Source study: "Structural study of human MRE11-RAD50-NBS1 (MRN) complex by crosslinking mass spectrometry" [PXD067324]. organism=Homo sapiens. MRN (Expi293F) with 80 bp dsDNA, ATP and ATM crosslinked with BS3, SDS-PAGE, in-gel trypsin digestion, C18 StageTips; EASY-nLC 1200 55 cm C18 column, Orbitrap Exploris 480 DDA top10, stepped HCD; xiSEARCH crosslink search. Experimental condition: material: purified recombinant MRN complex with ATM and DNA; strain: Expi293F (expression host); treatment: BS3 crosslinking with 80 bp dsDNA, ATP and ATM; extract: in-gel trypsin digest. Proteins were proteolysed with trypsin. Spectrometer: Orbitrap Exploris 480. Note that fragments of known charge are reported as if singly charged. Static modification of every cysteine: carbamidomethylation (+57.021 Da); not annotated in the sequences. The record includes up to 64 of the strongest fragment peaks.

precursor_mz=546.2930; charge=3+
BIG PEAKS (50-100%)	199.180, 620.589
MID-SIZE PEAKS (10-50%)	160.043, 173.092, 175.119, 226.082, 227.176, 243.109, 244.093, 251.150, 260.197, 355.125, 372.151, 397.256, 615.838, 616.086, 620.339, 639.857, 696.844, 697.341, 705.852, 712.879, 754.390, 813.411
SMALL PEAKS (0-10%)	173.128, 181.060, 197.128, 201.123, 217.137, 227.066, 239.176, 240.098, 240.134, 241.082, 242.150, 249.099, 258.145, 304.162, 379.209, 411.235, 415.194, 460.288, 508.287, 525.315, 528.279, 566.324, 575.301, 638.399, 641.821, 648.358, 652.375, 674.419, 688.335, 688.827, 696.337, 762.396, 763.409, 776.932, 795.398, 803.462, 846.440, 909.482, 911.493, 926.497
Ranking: not identified
Precursor neutral mass: 1635.857 Da